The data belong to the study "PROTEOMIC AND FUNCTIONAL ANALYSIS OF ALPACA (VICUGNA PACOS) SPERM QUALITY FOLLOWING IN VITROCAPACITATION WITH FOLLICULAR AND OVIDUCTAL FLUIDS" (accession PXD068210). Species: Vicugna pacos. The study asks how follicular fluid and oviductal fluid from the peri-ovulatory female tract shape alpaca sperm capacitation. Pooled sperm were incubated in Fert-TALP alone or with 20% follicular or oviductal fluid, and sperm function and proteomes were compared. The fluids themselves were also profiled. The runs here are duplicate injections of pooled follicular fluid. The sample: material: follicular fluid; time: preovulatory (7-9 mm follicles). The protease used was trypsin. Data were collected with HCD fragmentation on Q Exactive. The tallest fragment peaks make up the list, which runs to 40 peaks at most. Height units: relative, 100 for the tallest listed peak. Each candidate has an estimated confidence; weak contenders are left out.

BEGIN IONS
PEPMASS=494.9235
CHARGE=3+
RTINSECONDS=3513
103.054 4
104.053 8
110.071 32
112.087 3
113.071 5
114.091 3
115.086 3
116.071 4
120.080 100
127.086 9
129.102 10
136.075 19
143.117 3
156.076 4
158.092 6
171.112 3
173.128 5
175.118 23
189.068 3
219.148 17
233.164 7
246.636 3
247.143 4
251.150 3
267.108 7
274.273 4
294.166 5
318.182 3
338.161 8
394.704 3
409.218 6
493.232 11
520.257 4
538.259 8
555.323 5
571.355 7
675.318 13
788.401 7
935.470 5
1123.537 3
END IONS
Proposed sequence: VFLGMFLHEYAR (prob. 99%)
Monoisotopic mass: 1481.7489 Da
Mass error: -0.2 ppm
Explained intensity: 76%
Cleavages seen: 8 of 11
Organism: Vicugna pacos
Measured neutral mass: 1481.749 Da
Order taken from the database: V1-F2, G4-M5, Y10-A11
Peak labels:
y1 175.118
y3 409.218
y4 538.259
y5 675.318
y5++ 338.161
y6 788.401
y6++ 394.704
y7 935.470
y9 1123.537
b2 247.143
y1-NH3 158.092
a2 219.148
int. LG-CO 143.117
int. LG 171.112
int. GM 189.068
int. LH 251.150
int. HE 267.108
int. FLG 318.182
imm M 104.053
imm H 110.071
imm R-NH3 112.087
imm F 120.080
imm Y 136.075